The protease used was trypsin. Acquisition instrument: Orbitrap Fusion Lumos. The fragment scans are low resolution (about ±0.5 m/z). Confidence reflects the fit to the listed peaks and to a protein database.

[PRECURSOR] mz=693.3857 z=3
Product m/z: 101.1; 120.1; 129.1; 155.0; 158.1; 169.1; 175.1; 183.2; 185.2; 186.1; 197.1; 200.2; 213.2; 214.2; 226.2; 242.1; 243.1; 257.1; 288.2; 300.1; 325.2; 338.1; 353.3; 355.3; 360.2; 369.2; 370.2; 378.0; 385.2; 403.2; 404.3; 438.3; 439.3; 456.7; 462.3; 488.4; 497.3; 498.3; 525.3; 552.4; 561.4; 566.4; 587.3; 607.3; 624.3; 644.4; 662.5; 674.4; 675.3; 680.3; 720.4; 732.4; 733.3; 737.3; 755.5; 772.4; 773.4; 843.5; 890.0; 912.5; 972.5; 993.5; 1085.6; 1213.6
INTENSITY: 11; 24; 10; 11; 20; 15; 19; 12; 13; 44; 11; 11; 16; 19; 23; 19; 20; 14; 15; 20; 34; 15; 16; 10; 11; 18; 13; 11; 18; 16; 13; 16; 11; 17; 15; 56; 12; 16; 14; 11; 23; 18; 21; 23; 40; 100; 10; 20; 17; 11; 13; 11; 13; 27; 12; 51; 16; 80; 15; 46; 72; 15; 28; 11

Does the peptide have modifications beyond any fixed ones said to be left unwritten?
The answer is no.

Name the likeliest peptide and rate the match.
NANPQVLQQLEAQGVSILR (prob. 99%)

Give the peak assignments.
y6	644.4
y8	843.5
y9	972.5
y4	488.4
y7	772.4
b2	186.1
b6	624.3
y10	1085.6
b7	737.3
b6-NH3 or y11^2	607.3
y5	587.3
a2 or y1-NH3	158.1
b3	300.1
y1	175.1
y7 M+1	773.4
y2	288.2
b2-NH3	169.1
b9	993.5
y16^2	890.0
b5	525.3
b7-NH3	720.4
b9^2 or a5	497.3
y11	1213.6
y12-H2O^2	662.5

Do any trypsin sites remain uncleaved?
The peptide contains none.

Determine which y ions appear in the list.
y1, y2, y4, y5, y6, y7, y8, y9, y10, y11 and y16.